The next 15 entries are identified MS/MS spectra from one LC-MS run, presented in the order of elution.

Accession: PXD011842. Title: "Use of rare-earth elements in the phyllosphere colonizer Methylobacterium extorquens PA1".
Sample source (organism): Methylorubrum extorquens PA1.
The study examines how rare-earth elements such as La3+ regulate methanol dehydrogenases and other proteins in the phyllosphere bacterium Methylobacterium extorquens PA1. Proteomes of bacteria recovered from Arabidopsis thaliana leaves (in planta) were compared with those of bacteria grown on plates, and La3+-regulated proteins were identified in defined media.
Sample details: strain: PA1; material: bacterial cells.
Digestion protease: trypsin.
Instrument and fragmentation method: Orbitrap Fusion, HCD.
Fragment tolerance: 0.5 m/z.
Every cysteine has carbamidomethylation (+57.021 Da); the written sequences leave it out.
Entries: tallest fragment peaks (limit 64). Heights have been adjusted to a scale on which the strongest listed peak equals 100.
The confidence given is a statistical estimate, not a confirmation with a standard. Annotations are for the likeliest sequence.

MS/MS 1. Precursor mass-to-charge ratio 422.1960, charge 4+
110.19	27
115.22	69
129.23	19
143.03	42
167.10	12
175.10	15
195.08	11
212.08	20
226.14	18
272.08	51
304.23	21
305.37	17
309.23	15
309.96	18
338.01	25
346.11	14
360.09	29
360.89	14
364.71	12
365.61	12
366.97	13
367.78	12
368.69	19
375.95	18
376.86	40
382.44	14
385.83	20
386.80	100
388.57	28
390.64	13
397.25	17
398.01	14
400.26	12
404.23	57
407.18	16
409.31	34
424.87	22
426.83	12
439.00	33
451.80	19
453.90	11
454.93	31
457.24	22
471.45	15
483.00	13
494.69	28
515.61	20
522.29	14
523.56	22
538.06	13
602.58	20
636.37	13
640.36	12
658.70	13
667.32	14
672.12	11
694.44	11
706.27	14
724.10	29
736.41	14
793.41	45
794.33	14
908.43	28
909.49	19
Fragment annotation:
m/z 110.19: imm(H)
m/z 115.22: a(2)
m/z 143.03: b(2)
m/z 175.10: y(1)
m/z 212.08: a(3)
m/z 272.08: y(2)
m/z 409.31: y(3)
m/z 538.06: y(4)
m/z 724.10: y(13)^2+
m/z 736.41: y(6)
m/z 793.41: y(7)
m/z 794.33: y(7) isotope
Potential peptides:
  AAPNDGTHEGPTEHPR (99%)
Calculated monoisotopic mass: 1684.7554 Da
Bonds covered: 8 of 15

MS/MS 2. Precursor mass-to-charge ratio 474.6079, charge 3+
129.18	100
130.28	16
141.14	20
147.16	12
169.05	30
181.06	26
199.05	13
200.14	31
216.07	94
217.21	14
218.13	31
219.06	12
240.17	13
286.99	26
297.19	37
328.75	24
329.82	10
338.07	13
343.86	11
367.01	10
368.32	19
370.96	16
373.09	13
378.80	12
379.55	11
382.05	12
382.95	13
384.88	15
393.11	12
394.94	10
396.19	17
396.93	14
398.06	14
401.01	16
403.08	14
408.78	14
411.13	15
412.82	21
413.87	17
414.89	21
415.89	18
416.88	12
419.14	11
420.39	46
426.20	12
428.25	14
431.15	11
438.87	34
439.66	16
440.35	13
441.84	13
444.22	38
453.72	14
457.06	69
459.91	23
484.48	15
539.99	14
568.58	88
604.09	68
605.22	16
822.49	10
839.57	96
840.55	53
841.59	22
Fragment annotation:
m/z 129.18: y(1)-18
m/z 147.16: y(1)
m/z 199.05: b(2)-17
m/z 200.14: y(2)-18
m/z 216.07: b(2)
m/z 218.13: y(2)
m/z 420.39: y(8)^2+
m/z 444.22: y(4)
m/z 484.48: y(9)^2+
m/z 568.58: y(11)^2+
m/z 604.09: y(12)^2+
m/z 839.57: y(8)
m/z 840.55: y(8) isotope
Potential peptides:
  SQAPAKPAVKPEAK (99%)
Calculated monoisotopic mass: 1420.8038 Da
Bonds covered: 7 of 13

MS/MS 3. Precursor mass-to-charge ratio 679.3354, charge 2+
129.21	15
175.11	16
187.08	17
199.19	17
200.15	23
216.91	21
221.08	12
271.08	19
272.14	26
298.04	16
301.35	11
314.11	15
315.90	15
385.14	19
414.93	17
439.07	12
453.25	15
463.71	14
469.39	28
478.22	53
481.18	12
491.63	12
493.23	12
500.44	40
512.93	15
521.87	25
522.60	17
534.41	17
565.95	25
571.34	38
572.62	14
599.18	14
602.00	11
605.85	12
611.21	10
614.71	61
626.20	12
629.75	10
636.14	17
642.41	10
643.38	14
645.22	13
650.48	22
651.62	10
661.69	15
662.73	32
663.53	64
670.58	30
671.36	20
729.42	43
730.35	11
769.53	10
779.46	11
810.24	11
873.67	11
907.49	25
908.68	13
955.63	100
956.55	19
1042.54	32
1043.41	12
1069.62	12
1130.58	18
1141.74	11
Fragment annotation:
m/z 175.11: y(1)
m/z 199.19: b(2)-18
m/z 478.22: y(9)^2+
m/z 500.44: y(4) or b(5)
m/z 521.87: y(10)^2+
m/z 571.34: y(5)
m/z 614.71: y(12)^2+
m/z 642.41: y(6)
m/z 670.58: parent-18^2+
m/z 729.42: y(7)
m/z 730.35: y(7) isotope
m/z 769.53: b(8)-18
m/z 955.63: y(9)
m/z 956.55: y(9) isotope
m/z 1042.54: y(10)
m/z 1043.41: y(10) isotope
m/z 1141.74: y(11)
Potential peptides:
  ESVSPESAAPVER (99%)
Calculated monoisotopic mass: 1356.6521 Da
Bonds covered: 8 of 12

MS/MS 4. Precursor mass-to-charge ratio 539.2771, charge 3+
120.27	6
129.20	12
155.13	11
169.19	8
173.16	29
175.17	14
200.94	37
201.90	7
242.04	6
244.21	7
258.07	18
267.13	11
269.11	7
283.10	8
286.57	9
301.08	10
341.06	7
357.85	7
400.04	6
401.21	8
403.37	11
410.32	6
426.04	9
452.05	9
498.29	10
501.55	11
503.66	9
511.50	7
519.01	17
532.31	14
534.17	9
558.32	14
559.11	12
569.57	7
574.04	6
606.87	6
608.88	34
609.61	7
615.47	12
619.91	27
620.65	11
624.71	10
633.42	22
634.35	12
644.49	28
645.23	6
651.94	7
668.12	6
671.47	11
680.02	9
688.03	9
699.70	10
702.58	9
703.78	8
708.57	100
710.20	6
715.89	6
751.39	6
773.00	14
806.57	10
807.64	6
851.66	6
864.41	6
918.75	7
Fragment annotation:
m/z 120.27: imm(F)
m/z 173.16: a(2)
m/z 175.17: y(1)
m/z 258.07: b(3)
m/z 400.04: b(5)
m/z 401.21: y(3)
m/z 498.29: y(4)
m/z 558.32: y(10)^2+
m/z 608.88: y(11)^2+
m/z 644.49: y(12)^2+
m/z 680.02: y(13)^2+
m/z 708.57: y(14)^2+
m/z 751.39: y(7)-17
m/z 773.00: y(15)^2+
Potential peptides:
  AEGAATLSFGGRPPER (99%)
Calculated monoisotopic mass: 1614.8114 Da
Bonds covered: 9 of 15

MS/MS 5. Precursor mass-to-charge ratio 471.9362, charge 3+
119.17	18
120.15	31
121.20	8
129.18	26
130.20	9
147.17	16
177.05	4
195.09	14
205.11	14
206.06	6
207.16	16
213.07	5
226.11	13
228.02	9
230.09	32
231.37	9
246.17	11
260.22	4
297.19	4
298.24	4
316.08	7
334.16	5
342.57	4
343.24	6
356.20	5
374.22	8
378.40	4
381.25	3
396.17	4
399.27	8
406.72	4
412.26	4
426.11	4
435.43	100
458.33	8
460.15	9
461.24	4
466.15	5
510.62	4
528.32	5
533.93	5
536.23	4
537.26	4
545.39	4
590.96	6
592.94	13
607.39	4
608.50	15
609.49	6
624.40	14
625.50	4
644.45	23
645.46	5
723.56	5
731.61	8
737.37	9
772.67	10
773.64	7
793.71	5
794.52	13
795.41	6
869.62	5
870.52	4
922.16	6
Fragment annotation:
m/z 129.18: y(1)-18
m/z 147.17: y(1)
m/z 213.07: b(2)-17
m/z 230.09: b(2)
m/z 246.17: y(2)
m/z 343.24: b(3)
m/z 435.43: y(8)^2+
m/z 458.33: y(4)
m/z 536.23: y(10)^2+
m/z 545.39: b(5)
m/z 592.94: y(11)^2+
m/z 644.45: y(6)
m/z 645.46: y(6) isotope
m/z 869.62: y(8)
Potential peptides:
  TQLSDPKADLVVK (99%)
Calculated monoisotopic mass: 1412.7875 Da
Bonds covered: 7 of 12

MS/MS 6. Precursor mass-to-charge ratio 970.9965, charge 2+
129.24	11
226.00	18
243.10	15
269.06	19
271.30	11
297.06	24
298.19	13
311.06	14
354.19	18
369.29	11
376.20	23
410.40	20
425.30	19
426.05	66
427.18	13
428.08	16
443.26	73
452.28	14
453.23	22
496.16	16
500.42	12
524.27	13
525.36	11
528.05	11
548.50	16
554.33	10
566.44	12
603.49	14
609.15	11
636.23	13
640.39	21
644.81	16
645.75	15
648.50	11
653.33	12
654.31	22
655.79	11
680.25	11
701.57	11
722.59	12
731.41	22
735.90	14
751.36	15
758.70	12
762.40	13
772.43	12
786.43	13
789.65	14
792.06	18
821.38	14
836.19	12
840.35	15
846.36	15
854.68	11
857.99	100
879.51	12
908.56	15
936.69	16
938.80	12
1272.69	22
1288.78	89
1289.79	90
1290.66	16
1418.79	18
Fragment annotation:
m/z 129.24: a(2) or y(1)-18
m/z 297.06: a(4)
m/z 354.19: a(5)
m/z 376.20: y(3)
m/z 425.30: a(6)
m/z 453.23: b(6)
m/z 496.16: a(7)
m/z 524.27: b(7)
m/z 603.49: y(6)
m/z 644.81: y(15)^2+
m/z 653.33: b(8)
m/z 731.41: y(8)
m/z 846.36: b(11)-18
m/z 1288.78: y(15)
m/z 1289.79: y(15) isotope
Potential peptides:
  VGAPGAAEPGGAAGFGAGAVTQK (90%)
Calculated monoisotopic mass: 1939.9752 Da
Bonds covered: 6 of 22

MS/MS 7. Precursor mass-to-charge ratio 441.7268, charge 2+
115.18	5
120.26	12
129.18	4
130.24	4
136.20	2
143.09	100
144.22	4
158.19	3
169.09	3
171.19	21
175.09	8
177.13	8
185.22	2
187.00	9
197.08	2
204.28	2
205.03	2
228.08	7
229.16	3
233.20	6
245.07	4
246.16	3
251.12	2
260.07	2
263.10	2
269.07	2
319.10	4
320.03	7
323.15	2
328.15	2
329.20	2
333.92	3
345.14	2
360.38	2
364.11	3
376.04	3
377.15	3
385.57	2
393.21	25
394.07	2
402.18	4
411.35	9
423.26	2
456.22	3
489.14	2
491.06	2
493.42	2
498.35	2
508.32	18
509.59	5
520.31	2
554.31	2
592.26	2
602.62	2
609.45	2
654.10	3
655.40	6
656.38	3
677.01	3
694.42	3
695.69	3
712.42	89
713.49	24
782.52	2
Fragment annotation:
m/z 120.26: imm(F)
m/z 143.09: a(2)
m/z 158.19: y(1)-17
m/z 171.19: b(2)
m/z 175.09: y(1)
m/z 393.21: y(3)
m/z 394.07: y(3) isotope
m/z 508.32: y(4)
m/z 655.40: y(5)
m/z 656.38: y(5) isotope
m/z 694.42: y(6)-18
m/z 712.42: y(6)
m/z 713.49: y(6) isotope
Potential peptides:
  AVGFDFAR (99%)
Calculated monoisotopic mass: 881.4396 Da
Bonds covered: 5 of 7

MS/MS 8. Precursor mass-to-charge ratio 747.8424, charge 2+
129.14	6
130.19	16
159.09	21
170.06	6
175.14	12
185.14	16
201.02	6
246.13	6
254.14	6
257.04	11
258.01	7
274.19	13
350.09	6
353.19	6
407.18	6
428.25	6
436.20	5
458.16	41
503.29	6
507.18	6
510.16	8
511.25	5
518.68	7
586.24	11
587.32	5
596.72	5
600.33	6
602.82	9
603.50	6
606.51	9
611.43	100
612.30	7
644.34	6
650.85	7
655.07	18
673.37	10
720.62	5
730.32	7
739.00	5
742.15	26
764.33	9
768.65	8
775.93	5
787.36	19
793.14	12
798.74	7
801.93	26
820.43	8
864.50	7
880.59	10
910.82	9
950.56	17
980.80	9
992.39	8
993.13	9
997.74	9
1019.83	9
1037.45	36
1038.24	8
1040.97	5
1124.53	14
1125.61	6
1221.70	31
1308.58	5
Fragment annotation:
m/z 175.14: y(1)
m/z 246.13: a(2)
m/z 274.19: b(2)
m/z 353.19: b(3)-18
m/z 458.16: b(4) or y(3)
m/z 586.24: y(4)
m/z 587.32: y(4) isotope
m/z 611.43: y(10)^2+
m/z 655.07: y(11)^2+
m/z 673.37: y(5)
m/z 739.00: parent-18^2+
m/z 787.36: y(6)
m/z 950.56: y(7)
m/z 1037.45: y(8)
m/z 1124.53: y(9)
m/z 1125.61: y(9) isotope
m/z 1221.70: y(10)
m/z 1308.58: y(11)
Potential peptides:
  WSPSSYNSQPWR (99%)
Calculated monoisotopic mass: 1493.6688 Da
Bonds covered: 9 of 11

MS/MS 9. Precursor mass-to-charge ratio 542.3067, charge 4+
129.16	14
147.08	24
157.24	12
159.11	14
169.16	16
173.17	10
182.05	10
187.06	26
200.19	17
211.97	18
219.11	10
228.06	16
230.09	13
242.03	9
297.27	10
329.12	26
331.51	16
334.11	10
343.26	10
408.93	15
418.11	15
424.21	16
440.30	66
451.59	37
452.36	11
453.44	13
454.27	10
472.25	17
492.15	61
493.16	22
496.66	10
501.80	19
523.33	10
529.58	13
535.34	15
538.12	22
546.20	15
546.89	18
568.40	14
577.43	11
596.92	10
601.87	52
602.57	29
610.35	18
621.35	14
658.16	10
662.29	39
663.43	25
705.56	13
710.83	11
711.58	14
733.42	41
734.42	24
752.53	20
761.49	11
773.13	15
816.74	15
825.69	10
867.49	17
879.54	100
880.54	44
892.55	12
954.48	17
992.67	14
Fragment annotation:
m/z 129.16: a(1) or y(1)-18
m/z 147.08: y(1)
m/z 329.12: b(3)
m/z 440.30: y(8)^2+
m/z 492.15: b(4)
m/z 493.16: b(4) isotope
m/z 546.20: y(5)
m/z 610.35: y(11)^2+
m/z 662.29: b(6)
m/z 733.42: b(7)
m/z 734.42: b(7) isotope
m/z 761.49: b(14)^2+
m/z 879.54: y(8)
m/z 880.54: y(8) isotope
m/z 954.48: b(18)^2+
m/z 992.67: y(9)
Potential peptides:
  RGDYLGATIQVIPHVTNAIK (99%)
Calculated monoisotopic mass: 2165.1957 Da
Bonds covered: 11 of 19

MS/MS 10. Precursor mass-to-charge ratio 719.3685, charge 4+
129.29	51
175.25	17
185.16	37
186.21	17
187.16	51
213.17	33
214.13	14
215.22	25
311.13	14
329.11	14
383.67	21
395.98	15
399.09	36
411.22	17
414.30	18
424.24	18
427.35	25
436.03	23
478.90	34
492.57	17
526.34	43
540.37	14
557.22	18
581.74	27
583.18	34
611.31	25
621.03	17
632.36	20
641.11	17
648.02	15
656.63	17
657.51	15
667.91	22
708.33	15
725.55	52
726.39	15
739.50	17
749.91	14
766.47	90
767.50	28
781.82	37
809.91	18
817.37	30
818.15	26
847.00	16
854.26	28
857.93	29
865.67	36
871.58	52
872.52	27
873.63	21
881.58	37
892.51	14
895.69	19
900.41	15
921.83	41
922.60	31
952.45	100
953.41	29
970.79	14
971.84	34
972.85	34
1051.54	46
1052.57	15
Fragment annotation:
m/z 175.25: y(1)
m/z 187.16: a(2)
m/z 215.22: b(2)
m/z 526.34: y(9)^2+
m/z 540.37: y(4)
m/z 557.22: b(10)^2+
m/z 611.31: y(11)^2+
m/z 667.91: y(12)^2+
m/z 725.55: y(13)^2+
m/z 739.50: b(7)-18
m/z 766.47: y(6)
m/z 767.50: y(6) isotope
m/z 781.82: y(14)^2+
m/z 817.37: y(15)^2+
m/z 847.00: b(16)-18^2+
m/z 871.58: b(8)
m/z 872.52: b(8) isotope
m/z 881.58: y(16)^2+
m/z 952.45: y(8)
m/z 953.41: y(8) isotope
m/z 1051.54: y(9)
m/z 1052.57: y(9) isotope
Potential peptides:
  TIKDPDSNIEQAIDLGLVGEPEHVER (99%)
Calculated monoisotopic mass: 2873.4407 Da
Bonds covered: 13 of 25

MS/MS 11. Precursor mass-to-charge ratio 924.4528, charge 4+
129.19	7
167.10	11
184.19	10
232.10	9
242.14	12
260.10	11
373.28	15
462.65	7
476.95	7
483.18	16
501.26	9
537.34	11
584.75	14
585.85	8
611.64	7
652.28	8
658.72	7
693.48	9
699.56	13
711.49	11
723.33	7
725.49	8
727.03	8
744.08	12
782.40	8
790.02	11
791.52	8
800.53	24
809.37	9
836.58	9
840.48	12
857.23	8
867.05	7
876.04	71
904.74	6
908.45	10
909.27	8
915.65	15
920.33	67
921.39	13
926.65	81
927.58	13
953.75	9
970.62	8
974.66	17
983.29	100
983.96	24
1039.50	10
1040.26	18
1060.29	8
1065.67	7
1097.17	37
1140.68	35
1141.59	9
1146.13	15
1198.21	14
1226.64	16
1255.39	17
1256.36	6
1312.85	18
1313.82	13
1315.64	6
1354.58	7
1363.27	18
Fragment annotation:
m/z 129.19: y(1)-18
m/z 232.10: a(2)
m/z 242.14: b(2)-18
m/z 260.10: b(2)
m/z 373.28: b(3)
m/z 483.18: b(4)-18 or y(8)^2+
m/z 501.26: b(4)
m/z 537.34: y(4)
m/z 652.28: y(5)
m/z 693.48: y(18)^3+
m/z 723.33: y(6)
m/z 790.02: y(13)^2+
m/z 809.37: b(15)^2+
m/z 836.58: y(7)
m/z 840.48: b(7)-17
m/z 876.04: y(15)^2+
m/z 920.33: parent-18^4+
m/z 926.65: y(16)^2+
m/z 970.62: b(8)
m/z 983.29: y(17)^2+
m/z 1039.50: y(18)^2+
m/z 1065.67: y(29)^3+
m/z 1097.17: y(19)^2+
m/z 1140.68: y(20)^2+
m/z 1146.13: y(31)^3+
m/z 1198.21: y(21)^2+
m/z 1226.64: y(22)^2+ or b(11)-17
m/z 1255.39: y(23)^2+
m/z 1312.85: y(24)^2+
m/z 1363.27: y(25)^2+
Potential peptides:
  QMLQKVEITDGGDSDILTGDQIDRTELADFNEK (99%)
Calculated monoisotopic mass: 3693.7680 Da
Bonds covered: 18 of 32

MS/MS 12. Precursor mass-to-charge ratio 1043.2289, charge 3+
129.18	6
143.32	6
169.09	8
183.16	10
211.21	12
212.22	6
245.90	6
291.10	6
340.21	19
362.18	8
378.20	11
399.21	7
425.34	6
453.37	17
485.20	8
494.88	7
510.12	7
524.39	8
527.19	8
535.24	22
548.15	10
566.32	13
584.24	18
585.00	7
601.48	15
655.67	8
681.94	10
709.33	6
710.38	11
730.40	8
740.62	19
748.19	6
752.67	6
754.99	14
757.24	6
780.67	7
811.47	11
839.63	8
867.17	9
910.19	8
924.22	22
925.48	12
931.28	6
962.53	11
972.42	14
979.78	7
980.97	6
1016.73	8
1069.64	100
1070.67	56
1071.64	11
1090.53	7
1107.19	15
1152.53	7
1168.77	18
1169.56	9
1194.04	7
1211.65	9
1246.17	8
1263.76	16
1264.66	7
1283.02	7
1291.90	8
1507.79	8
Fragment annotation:
m/z 129.18: y(1)-18
m/z 143.32: a(2)
m/z 291.10: y(3)
m/z 362.18: y(4)
m/z 566.32: b(7)-18
m/z 584.24: b(7)
m/z 601.48: y(7)
m/z 730.40: y(8)
m/z 924.22: b(18)^2+
m/z 972.42: y(10)
m/z 1069.64: y(11)
m/z 1070.67: y(11) isotope
m/z 1168.77: y(12)
m/z 1263.76: y(13)-18 or y(24)-18^2+
m/z 1507.79: b(15)
Potential peptides:
  AVSGPTAPWDKIVGQPLEIVPLEEPAAASGK (90%)
Calculated monoisotopic mass: 3126.6601 Da
Bonds covered: 10 of 30

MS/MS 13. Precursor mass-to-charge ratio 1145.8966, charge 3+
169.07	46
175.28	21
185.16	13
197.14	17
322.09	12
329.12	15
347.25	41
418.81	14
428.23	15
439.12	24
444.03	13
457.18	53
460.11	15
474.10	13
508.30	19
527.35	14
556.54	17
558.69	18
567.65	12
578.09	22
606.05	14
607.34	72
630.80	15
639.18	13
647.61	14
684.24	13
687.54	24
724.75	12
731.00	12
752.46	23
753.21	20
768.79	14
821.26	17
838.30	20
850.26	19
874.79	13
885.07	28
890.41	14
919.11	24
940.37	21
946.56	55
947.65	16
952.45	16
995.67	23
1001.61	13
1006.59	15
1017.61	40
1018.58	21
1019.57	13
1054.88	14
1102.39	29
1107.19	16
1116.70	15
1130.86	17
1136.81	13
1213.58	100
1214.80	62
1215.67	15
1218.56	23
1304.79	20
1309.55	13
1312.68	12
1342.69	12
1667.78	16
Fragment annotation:
m/z 175.28: y(1)
m/z 347.25: y(3)
m/z 474.10: y(9)^2+
m/z 607.34: y(12)^2+
m/z 687.54: y(6)
m/z 752.46: b(7)
m/z 885.07: y(17)^2+
m/z 946.56: y(9)
m/z 947.65: y(9) isotope
m/z 995.67: b(10)
m/z 1017.61: y(10)
m/z 1018.58: y(10) isotope
m/z 1116.70: y(11)
m/z 1213.58: y(12)
m/z 1304.79: b(13)-17
m/z 1312.68: y(13)
m/z 1342.69: y(26)^2+
m/z 1667.78: b(16)
Potential peptides:
  LMAHDLASVGINVDCAPMLDVPVAGSDNIIGDR (90%)
Calculated monoisotopic mass: 3434.6632 Da
Bonds covered: 11 of 32

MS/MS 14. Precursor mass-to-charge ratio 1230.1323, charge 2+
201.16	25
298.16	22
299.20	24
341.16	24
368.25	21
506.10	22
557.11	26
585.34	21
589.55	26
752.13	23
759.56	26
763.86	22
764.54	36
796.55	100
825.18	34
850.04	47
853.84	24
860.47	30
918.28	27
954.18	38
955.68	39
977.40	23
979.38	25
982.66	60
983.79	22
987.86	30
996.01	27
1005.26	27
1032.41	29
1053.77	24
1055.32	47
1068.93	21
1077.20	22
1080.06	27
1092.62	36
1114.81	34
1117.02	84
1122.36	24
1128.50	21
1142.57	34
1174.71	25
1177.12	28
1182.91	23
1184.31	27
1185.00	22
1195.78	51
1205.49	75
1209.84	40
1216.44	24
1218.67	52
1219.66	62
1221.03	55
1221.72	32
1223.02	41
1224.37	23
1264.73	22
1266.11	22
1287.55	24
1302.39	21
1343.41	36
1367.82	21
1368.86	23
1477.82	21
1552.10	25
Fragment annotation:
m/z 796.55: y(7)
m/z 979.38: b(9)
m/z 982.66: y(8)
m/z 983.79: y(8) isotope
m/z 1032.41: y(19)^2+
m/z 1053.77: y(9)
m/z 1092.62: b(10)
m/z 1174.71: y(22)^2+
m/z 1195.78: y(11)
m/z 1221.03: parent-18^2+
m/z 1264.73: b(12)
m/z 1367.82: y(13)
m/z 1477.82: b(15)
m/z 1552.10: y(15)
Potential peptides:
  [-17.0265]-QVEGHTICALGDAAAWPIQGLIR (90%)
Calculated monoisotopic mass: 2458.2427 Da
Bonds covered: 9 of 22

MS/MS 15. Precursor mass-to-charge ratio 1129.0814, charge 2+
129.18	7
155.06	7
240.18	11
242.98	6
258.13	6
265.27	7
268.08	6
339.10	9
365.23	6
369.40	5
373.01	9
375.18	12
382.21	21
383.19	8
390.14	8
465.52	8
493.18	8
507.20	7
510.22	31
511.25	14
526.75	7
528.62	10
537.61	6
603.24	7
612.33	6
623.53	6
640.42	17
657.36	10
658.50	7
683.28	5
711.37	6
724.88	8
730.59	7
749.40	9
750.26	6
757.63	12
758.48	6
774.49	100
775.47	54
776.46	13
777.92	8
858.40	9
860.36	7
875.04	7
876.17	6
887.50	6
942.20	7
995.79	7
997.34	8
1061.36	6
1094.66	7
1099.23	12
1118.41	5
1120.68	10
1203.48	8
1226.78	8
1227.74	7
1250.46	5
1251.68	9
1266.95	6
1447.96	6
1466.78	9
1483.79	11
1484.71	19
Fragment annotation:
m/z 240.18: b(2)-18
m/z 258.13: b(2)
m/z 265.27: y(2)
m/z 369.40: b(4)-17
m/z 375.18: y(3)-18
m/z 507.20: y(4)
m/z 603.24: y(5)-17
m/z 612.33: b(6)-18
m/z 711.37: b(7)-18
m/z 774.49: y(7)
m/z 775.47: y(7) isotope
m/z 860.36: b(8)
m/z 887.50: y(8)
m/z 1226.78: b(12) or y(12)-17
m/z 1466.78: b(15)-17
m/z 1483.79: b(15)
Potential peptides:
  EKAGEDVMGPIVGSIPGLNQFV (90%)
Calculated monoisotopic mass: 2256.1460 Da
Bonds covered: 6 of 21